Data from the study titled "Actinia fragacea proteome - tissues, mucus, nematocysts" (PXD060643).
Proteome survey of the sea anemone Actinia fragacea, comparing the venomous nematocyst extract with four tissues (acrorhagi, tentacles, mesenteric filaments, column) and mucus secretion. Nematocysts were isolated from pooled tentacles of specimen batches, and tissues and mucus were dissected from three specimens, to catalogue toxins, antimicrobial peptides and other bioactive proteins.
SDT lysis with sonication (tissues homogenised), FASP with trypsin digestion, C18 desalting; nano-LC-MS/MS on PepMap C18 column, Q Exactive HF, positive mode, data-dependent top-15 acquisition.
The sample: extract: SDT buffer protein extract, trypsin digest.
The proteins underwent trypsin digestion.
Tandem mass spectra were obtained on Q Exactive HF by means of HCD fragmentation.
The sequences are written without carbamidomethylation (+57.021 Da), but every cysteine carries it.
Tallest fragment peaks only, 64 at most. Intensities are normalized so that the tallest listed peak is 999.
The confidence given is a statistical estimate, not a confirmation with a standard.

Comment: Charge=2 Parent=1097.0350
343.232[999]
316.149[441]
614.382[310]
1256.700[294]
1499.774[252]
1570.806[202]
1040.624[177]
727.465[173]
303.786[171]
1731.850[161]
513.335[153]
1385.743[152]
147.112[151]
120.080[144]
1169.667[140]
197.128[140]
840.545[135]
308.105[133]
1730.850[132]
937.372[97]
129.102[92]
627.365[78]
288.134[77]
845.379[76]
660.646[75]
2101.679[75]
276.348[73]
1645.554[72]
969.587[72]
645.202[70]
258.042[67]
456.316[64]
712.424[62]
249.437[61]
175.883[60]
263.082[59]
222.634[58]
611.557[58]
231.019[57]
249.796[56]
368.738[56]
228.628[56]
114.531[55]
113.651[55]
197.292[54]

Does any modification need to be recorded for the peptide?
No, none.

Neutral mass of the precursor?
Multiplying (m/z − 1.00728) by 2 gives a neutral mass of 2192.055 Da.

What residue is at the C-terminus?
Lysine, i.e. K.

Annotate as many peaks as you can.
y1 147.11; y3 343.23; y4 456.32; y5 513.34; y6 614.38; y7 727.47; y8 840.55; y9 969.59; y10 1040.62; y11 1169.67; y12 1256.70; y13 1385.74; y14 1499.77; y15 1570.81; y16 1730.85; b3 316.15; b8 937.37; y1-H2O 129.10; internal-PV 197.13; internal-FC 308.11; F immonium 120.08; y16 isotope 1731.85

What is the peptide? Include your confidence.
SDIFCANESEAELLTGIPVK (0.99)

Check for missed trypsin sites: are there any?
No, none.

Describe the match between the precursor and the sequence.
The deviation from the calculated m/z of 1097.0408 is -5.3 ppm.